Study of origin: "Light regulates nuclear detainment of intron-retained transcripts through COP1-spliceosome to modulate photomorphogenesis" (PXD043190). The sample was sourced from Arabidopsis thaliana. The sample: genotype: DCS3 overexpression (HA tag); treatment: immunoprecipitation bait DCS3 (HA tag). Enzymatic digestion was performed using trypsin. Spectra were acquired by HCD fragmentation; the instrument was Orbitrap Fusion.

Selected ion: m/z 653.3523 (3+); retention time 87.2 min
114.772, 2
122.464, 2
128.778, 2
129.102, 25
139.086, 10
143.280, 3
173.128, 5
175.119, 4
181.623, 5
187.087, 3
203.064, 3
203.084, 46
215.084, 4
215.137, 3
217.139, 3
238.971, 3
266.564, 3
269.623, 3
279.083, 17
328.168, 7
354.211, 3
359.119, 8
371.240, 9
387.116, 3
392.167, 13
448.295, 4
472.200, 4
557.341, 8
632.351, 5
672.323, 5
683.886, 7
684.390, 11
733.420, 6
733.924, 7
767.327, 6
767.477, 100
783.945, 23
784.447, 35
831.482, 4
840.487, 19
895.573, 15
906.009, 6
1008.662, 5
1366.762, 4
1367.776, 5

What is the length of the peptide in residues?
The peptide has 17 residues.

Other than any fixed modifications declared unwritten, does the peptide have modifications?
Yes (oxidation on M1).

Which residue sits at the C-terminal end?
Arginine, i.e. R.

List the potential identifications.
M(ox)MLTVDENLKPLSVPVR [good]; MM(ox)LTVDENLKPLSVPVR [speculative]
Localization is not certain.

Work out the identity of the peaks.
- y7, 767.477
- y14^2+ 13C, 784.447
- y14^2+, 783.945
- y15^2+, 840.487
- b2, 279.083
- y8, 895.573
- b3, 392.167
- y12^2+ 13C, 684.390
- y3, 371.240
- y5, 557.341
- internal DEN, 359.119
- b3-CH4SO, 328.168
- y12^2+, 683.886
- y13^2+ 13C, 733.924
- y13^2+, 733.420
- y16^2+, 906.009
- y9, 1008.662
- y12 13C, 1367.776
- y12, 1366.762
- y15-H2O^2+, 831.482
- y1, 175.119
- b2-CH4SO, 215.084
- internal DENL, 472.200
- y3-NH3, 354.211
- internal LT, 215.137